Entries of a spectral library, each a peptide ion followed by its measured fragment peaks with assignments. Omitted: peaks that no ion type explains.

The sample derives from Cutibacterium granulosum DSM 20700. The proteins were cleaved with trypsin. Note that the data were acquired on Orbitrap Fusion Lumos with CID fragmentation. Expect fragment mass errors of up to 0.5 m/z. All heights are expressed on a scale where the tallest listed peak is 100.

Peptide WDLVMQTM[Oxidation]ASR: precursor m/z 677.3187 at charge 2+
262.09 5 y2
302.06 20 b2
333.22 10 y3
415.20 35 b3
416.22 10 b3 isotope
480.23 13 y4
486.22 21 a4
514.28 27 b4
581.27 33 y5
582.28 6 y5 isotope
617.33 4 a5
645.42 19 b5
646.33 3 b5 isotope
668.08 100 p-H2O 2+
709.41 30 y6
710.40 7 y6 isotope
773.34 13 b6
840.42 89 y7
841.42 27 y7 isotope
857.36 3 b7-NH3
874.49 3 b7
939.43 25 y8
940.52 11 y8 isotope
993.47 3 a8
1052.55 20 y9
1053.56 5 y9 isotope
1092.64 4 b9
1179.64 4 b10
Chance of being right: 99%